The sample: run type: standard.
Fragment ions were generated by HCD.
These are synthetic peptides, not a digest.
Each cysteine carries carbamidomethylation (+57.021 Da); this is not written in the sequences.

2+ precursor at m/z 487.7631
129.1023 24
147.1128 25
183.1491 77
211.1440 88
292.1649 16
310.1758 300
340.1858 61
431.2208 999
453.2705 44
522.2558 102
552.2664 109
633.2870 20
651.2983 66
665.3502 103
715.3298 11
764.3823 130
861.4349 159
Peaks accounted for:
m/z 147.1128: y1
m/z 310.1758: y2
m/z 522.2558: y4
m/z 651.2983: y5
m/z 764.3823: y6
m/z 861.4349: y7
m/z 431.2208: y7++
m/z 211.1440: b2
m/z 453.2705: b4
m/z 665.3502: b6
m/z 129.1023: y1-H2O
m/z 292.1649: y2-H2O
m/z 633.2870: y5-H2O
m/z 183.1491: a2
m/z 340.1858: internal-PLE
m/z 552.2664: internal-PLEPD
m/z 715.3298: internal-PLEPDY
Peptide candidates:
1) IPLEPDYK - 99%
PTMs: none | Calculated mass: 973.5120 Da | Share of listed intensity explained: 100% | Backbone bonds with an ion: 6 of 7 | Stretches of unproven order: P5-D6